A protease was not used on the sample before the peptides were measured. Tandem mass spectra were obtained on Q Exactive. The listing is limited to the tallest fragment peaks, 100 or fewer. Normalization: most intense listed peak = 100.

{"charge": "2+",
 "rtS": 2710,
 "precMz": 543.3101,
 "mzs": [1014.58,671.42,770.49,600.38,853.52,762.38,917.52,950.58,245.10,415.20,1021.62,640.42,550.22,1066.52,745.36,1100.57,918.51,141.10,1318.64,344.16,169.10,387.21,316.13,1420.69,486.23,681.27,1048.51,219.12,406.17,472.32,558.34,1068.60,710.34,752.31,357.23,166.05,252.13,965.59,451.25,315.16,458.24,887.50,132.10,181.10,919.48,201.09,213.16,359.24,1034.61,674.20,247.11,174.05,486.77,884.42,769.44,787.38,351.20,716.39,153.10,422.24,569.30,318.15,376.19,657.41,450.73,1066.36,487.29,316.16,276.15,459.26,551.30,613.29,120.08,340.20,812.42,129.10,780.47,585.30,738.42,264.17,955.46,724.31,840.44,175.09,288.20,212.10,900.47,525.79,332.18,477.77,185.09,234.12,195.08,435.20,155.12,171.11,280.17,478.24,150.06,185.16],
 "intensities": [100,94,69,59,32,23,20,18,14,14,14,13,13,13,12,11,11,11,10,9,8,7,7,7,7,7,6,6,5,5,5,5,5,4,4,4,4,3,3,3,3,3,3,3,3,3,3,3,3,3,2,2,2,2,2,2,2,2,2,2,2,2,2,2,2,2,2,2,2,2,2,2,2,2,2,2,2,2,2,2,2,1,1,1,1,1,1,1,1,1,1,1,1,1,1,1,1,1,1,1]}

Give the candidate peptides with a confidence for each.
APM[Oxidation]VAGALARL (0.99)

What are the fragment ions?
- y1, 132.10
- a2, 141.10
- b2, 169.10
- internal-VA, 171.11
- internal-M[Oxidation]V-CO, 219.12
- internal-PM[Oxidation], 245.10
- internal-M[Oxidation]V, 247.11
- b3-CH4SO, 252.13
- y2, 288.20
- b3, 316.13
- internal-M[Oxidation]VA, 318.15
- internal-PM[Oxidation]V, 344.16
- b4-CH4SO, 351.20
- y3, 359.24
- a4, 387.21
- b4, 415.20
- b5-CH4SO, 422.24
- y9²⁺, 459.26
- y4, 472.32
- b10²⁺, 477.77
- y6, 600.38
- y7, 671.42
- y8, 770.49
- y9-CH4SO, 853.52
- y9, 917.52
- y10-CH4SO, 950.58
- y10, 1014.58

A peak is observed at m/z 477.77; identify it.
m/z 477.77 = b10²⁺; the first 10 residues (APMVAGALAR), charge 2+.

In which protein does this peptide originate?
Mitochondrial glutathione transporter SLC25A39 (SLC25A39, Q9BZJ4), residues 163 to 173.

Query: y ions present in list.
y1, y2, y3, y4, y6, y7, y8, y9 and y10.